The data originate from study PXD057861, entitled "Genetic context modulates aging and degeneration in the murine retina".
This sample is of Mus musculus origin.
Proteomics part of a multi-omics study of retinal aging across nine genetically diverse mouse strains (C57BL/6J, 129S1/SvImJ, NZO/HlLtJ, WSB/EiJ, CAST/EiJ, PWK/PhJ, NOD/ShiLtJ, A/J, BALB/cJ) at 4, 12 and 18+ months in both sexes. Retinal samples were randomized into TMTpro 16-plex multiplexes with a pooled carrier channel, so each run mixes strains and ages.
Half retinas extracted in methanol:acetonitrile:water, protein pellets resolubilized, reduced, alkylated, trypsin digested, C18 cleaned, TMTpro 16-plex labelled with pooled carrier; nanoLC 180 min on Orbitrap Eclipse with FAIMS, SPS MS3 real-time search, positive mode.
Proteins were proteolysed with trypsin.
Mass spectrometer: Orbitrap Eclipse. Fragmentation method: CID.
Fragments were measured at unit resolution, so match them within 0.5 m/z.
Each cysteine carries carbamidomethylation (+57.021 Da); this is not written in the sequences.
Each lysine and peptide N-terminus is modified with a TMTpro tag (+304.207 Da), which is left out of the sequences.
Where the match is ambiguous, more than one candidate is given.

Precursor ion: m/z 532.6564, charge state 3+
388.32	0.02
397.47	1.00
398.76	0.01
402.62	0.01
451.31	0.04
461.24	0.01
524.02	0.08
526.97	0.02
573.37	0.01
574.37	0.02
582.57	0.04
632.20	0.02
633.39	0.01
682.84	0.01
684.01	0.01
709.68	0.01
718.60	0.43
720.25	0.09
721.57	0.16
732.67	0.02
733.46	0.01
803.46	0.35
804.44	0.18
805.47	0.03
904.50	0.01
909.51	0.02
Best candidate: GVINDWRK, 0.95
Mods: only the fixed ones; Formula: C60[13C]14H120N16[15N]4O18; Monoisotopic mass: 1594.9441 Da; Precursor error: +2.1 ppm; Matched intensity: 60%; Bond coverage: 2 of 7; Source protein: Phosducin (Pdc, Q9QW08); Taxon: Mus musculus; Neutral mass: 1594.947 Da; Order taken from the database: G1-D5, W6-R7
Peaks accounted for:
388.32	0.02 none
397.47	1.00 y3++
398.76	0.01 none
402.62	0.01 none
451.31	0.04 y1
461.24	0.01 none
524.02	0.08 none
526.97	0.02 none
573.37	0.01 none
574.37	0.02 none
582.57	0.04 none
632.20	0.02 none
633.39	0.01 none
682.84	0.01 none
684.01	0.01 none
709.68	0.01 none
718.60	0.43 none
720.25	0.09 none
721.57	0.16 none
732.67	0.02 none
733.46	0.01 none
803.46	0.35 b5
804.44	0.18 b5 13C
805.47	0.03 none
904.50	0.01 none
909.51	0.02 none